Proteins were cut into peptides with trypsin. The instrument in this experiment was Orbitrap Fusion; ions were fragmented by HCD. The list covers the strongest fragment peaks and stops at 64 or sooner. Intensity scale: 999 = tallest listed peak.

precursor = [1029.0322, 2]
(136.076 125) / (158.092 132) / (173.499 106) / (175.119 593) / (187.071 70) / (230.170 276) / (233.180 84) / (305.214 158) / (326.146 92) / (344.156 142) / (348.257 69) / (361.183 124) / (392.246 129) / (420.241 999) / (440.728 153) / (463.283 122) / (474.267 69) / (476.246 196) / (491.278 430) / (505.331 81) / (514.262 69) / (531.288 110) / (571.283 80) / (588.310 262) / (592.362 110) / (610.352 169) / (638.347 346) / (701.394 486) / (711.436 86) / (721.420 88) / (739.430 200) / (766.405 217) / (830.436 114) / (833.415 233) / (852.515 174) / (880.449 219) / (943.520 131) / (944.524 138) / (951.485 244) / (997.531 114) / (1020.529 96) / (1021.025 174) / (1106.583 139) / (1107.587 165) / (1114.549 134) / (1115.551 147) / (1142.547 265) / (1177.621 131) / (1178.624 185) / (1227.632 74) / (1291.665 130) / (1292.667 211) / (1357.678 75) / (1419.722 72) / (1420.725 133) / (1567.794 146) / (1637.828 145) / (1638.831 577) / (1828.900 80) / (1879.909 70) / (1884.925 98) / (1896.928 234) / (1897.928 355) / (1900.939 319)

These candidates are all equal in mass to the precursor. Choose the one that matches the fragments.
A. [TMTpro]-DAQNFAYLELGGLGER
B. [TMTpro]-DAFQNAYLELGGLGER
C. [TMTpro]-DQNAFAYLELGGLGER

B, i.e. [TMTpro]-DAFQNAYLELGGLGER. The b and y ion matches total 17 for A, 21 for B and 16 for C.

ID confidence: 99%
Fragment ions: y1 +R 175.12 | y3 +GE 361.18 | y4 +L 474.27 | y5 +G 531.29 | y6 +G 588.31 | y7 +L 701.39 | y8 +E 830.44 | y9 +L 943.52 | y10 +Y 1106.58 | y11 +A 1177.62 | y12 +N 1291.67 | y13 +Q 1419.72 | y15 +AF 1637.83 | b1 +[TMTpro]-D 420.24 | b2 +A 491.28 | b3 +F 638.35 | b4 +Q 766.41 | b5 +N 880.45 | b6 +A 951.49 | b7 +Y 1114.55 | b8 +L 1227.63 | y1-17 158.09 | y3-17 344.16 | y5-17 514.26 | y6-17 571.28 | a1 392.25 | a2 463.28 | a3 610.35 | precursor-17^2 1020.53 | internal-GE 187.07 | Y immonium 136.08 | whole tag 305.21 | y9+i 944.52 | precursor-17^2+i 1021.03 | y10+i 1107.59 | b7+i 1115.55 | y11+i 1178.62